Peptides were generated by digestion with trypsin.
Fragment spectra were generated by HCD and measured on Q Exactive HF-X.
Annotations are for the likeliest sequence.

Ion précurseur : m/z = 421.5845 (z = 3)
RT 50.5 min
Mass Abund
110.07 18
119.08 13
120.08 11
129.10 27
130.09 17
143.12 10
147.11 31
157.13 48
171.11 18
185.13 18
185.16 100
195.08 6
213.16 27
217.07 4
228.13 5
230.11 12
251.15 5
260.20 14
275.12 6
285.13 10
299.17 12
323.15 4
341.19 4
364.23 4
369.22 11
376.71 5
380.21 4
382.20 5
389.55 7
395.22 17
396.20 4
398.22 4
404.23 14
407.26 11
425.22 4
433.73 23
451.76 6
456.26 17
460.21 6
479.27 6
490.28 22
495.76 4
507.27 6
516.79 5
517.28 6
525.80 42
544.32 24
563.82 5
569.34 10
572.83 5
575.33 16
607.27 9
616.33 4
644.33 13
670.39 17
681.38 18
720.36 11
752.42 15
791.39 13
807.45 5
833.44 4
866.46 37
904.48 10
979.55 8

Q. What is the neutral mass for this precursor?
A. Taking the proton mass 1.00728 off the m/z and then multiplying by 3 gives 1261.732 Da.

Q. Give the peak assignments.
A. a2 (185.16); AL-CO internal (157.13); y9++ (525.80); y7 (866.46); y1 (147.11); y1-H2O (129.10); b2 (213.16); y4 (544.32); y7++ (433.73); y8++ (490.28); H immonium (110.07); y5 (681.38); AL internal (185.13); VA internal (171.11); y1-NH3 (130.09); y10++ (575.33); y6 (752.42); y2 (260.20); ALN internal (299.17); y3 (407.26); F immonium (120.08); VA-CO internal (143.12); HF internal (285.13); y8 (979.55); HH internal (275.12); y9-NH3++ (517.28); NAHH internal (460.21); LN internal (228.13); y6++ (376.71); NAH internal (323.15); y5++ (341.19); HFL internal (398.22); y7-NH3++ (425.22)

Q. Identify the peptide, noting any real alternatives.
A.
* IVALNAHHFLK: 0.99

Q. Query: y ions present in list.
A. y1, y2, y3, y4, y5, y6, y7, y8, y9 and y10.

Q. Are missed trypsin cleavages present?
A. No missed sites.

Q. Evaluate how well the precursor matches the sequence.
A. Against the calculated m/z of 421.5838, the error is +1.7 ppm.

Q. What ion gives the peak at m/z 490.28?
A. The ion y8++ accounts for m/z 490.28: the last 8 residues (LNAHHFLK), charge 2+.